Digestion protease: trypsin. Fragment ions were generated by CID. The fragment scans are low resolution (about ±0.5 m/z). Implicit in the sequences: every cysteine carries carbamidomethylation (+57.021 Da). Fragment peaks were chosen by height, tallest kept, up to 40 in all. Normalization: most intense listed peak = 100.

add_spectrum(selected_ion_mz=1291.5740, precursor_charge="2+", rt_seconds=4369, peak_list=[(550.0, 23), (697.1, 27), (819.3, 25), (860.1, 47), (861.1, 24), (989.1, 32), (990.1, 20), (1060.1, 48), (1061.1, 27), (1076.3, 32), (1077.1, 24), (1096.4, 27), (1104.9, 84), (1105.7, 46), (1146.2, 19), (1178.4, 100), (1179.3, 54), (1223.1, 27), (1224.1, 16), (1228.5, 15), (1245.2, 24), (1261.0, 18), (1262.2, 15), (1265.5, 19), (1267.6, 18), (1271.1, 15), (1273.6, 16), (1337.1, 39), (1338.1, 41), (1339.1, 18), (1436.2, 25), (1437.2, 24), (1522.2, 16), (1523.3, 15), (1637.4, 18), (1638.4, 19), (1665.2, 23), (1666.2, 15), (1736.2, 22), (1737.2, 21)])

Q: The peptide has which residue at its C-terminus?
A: Lysine (K).

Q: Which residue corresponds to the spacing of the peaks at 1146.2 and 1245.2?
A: A gap of 99.0 fits valine (V), residue mass 99.1.

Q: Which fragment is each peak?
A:
- y4, 550.0
- y5, 697.1
- y6, 860.1
- y6 iso1, 861.1
- y7, 989.1
- y7 iso1, 990.1
- y8, 1060.1
- y8 iso1, 1061.1
- y18^2, 1076.3
- y19^2, 1104.9
- b11, 1146.2
- y20^2, 1178.4
- y9, 1223.1
- y9 iso1, 1224.1
- b12, 1245.2
- y10, 1337.1
- y10 iso1, 1338.1
- y11, 1436.2
- y11 iso1, 1437.2
- y13, 1665.2
- y13 iso1, 1666.2
- y14, 1736.2
- y14 iso1, 1737.2

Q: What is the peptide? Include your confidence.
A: {"ILFGPSCAANDVNYAEYFNECK": 0.99}

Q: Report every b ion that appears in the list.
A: b11 and b12.

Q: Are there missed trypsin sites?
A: No missed sites.

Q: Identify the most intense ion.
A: It is y20^2 at m/z 1178.4: the last 20 residues (FGPSCAANDVNYAEYFNECK), charge 2+.

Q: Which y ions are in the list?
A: y4, y5, y6, y7, y8, y9, y10, y11, y13, y14, y18, y19 and y20.